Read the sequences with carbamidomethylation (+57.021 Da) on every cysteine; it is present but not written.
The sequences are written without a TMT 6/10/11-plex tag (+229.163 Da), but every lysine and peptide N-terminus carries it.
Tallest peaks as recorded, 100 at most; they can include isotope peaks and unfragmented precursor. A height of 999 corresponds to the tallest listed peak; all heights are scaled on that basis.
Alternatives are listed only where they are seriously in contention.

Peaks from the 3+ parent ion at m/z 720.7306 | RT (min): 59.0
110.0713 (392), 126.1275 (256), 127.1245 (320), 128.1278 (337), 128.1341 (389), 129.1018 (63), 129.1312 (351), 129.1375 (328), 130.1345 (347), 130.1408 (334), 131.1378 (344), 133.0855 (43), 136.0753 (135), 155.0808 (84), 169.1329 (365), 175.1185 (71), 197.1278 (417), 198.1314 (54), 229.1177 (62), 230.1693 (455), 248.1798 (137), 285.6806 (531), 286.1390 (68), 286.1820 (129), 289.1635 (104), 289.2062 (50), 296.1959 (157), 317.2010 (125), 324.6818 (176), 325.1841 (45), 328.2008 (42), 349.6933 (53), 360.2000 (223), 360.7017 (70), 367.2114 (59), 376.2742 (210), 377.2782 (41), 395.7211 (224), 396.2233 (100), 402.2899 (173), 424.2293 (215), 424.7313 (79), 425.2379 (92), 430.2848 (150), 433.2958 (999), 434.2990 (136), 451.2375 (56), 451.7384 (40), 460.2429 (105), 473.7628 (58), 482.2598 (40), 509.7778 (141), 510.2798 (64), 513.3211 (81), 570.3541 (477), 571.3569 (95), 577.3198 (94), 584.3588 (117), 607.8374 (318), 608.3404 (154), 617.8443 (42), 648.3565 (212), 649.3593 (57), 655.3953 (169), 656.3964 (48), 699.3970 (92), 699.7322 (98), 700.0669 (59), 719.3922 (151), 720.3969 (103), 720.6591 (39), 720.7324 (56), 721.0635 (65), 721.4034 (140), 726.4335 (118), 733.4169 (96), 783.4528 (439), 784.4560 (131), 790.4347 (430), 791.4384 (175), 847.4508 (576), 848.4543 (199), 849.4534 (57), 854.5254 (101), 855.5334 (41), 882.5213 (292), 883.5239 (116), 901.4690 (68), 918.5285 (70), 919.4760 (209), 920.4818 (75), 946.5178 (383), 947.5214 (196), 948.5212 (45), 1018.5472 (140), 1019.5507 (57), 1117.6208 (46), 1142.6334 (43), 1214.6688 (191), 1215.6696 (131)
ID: SIM[+15.9949]AAAGVPVVEGYHGK
Confidence: near certain
Modified residues: oxidation on M3; Calculated monoisotopic mass: 2159.1815 Da; Mass error: -5.3 ppm; Bond coverage: 15 of 16; Protein match: Methylcrotonoyl-CoA carboxylase subunit alpha, mitochondrial (Mccc1, Q99MR8); Location: 164-180; Organism: Mus musculus; Order not fixed by the main ion series: none
Explained peaks: immonium H 110.0713; reporter 126.1275; reporter 127.1245; reporter 128.1278; reporter 128.1341; reporter 129.1312; reporter 129.1375; reporter 130.1345; reporter 130.1408; reporter 131.1378; immonium Y 136.0753; int. VP-CO 169.1329; int. VP 197.1278; int. VP iso1 198.1314; int. VE 229.1177; cleaved tag 230.1693; y3++ 285.6806; int. VEG 286.1390; y3++ iso1 286.1820; a1 289.2062; int. VPV 296.1959; b1 317.2010; int. AGVP 325.1841; y4++ 367.2114; y1 376.2742; y1 iso1 377.2782; y5++ 395.7211; y5++ iso1 396.2233; a2 402.2899; int. PVVE 425.2379; b2 430.2848; y2 433.2958; y2 iso1 434.2990; y6-H2O++ 451.2375; y6-H2O++ iso1 451.7384; y6++ 460.2429; int. PVVEG 482.2598; y7++ 509.7778; y7++ iso1 510.2798; b3-CH4SO 513.3211; y3 570.3541; y3 iso1 571.3569; b3 577.3198; b4-CH4SO 584.3588; y9++ 607.8374; y9++ iso1 608.3404; b4 648.3565; b4 iso1 649.3593; b5-CH4SO 655.3953; b5-CH4SO iso1 656.3964; precursor-CH4SO+++ 699.3970; precursor-CH4SO+++ iso1 699.7322; precursor-CH4SO+++ iso2 700.0669; precursor+++ 720.7324; precursor+++ iso1 721.0635; precursor+++ iso2 721.4034; b6-CH4SO 726.4335; y4 733.4169; b7-CH4SO 783.4528; b7-CH4SO iso1 784.4560; b6 790.4347; b6 iso1 791.4384; b7 847.4508; b7 iso1 848.4543; b7 iso2 849.4534; b8-CH4SO 882.5213; b8-CH4SO iso1 883.5239; y6-H2O 901.4690; a8 918.5285; y6 919.4760; y6 iso1 920.4818; b8 946.5178; b8 iso1 947.5214; b8 iso2 948.5212; y7 1018.5472; y7 iso1 1019.5507; y8 1117.6208; b10 1142.6334; y9 1214.6688; y9 iso1 1215.6696

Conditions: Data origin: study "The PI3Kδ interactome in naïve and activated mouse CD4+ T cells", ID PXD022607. Material from Mus musculus was analysed. Sample details: material: CD4+ T cell blasts; extract: streptavidin affinity purification; mixed: p110δ-AviTag vs control pull-down, unstimulated vs TCR-stimulated. Proteolytic enzyme: trypsin. Fragment spectra were generated by HCD and measured on Q Exactive Plus.